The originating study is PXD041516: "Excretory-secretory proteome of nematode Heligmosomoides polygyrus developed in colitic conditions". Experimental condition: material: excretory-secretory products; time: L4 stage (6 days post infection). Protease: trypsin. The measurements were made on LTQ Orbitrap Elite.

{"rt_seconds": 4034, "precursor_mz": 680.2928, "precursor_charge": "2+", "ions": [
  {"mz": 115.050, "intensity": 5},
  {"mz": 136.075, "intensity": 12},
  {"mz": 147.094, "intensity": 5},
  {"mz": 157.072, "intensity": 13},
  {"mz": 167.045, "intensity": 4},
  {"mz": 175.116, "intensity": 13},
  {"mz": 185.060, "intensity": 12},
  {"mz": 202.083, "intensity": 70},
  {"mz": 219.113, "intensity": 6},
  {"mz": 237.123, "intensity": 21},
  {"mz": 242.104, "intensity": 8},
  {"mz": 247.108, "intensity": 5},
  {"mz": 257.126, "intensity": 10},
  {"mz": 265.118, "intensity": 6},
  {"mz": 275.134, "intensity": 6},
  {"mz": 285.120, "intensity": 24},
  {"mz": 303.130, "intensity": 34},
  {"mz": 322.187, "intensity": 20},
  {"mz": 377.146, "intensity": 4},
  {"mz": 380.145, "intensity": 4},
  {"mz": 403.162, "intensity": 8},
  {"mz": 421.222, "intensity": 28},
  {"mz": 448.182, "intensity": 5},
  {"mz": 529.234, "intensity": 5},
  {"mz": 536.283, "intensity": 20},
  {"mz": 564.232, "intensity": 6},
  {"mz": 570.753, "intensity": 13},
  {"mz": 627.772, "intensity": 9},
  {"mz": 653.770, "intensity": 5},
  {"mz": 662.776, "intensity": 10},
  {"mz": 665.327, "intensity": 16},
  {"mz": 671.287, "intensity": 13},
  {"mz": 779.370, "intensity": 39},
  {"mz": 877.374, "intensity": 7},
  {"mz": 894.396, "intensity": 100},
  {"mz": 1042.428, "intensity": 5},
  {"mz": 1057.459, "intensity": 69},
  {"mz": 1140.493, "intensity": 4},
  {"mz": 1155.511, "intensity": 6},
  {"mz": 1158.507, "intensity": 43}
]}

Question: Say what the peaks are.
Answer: 894.396: y7; 202.083: b2; 1057.459: y8; 1158.507: y9; 779.370: y6; 303.130: b3; 285.120: b3-18; 237.123: int(TY-28); 536.283: y4; 322.187: y2; 665.327: y5; 671.287: prec-18^2; 570.753: y9-18^2; 136.075: imm Y; 627.772: y10-18^2; 877.374: y7-17; 275.134: a3; 265.118: int(TY); 448.182: b4-18; 247.108: int(TY-18); 529.234: y8^2; 1140.493: y9-18; 380.145: int(TYD)

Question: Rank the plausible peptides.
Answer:
- SNTYDNEDVFR	99%

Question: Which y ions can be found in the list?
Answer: y2, y4, y5, y6, y7, y8 and y9.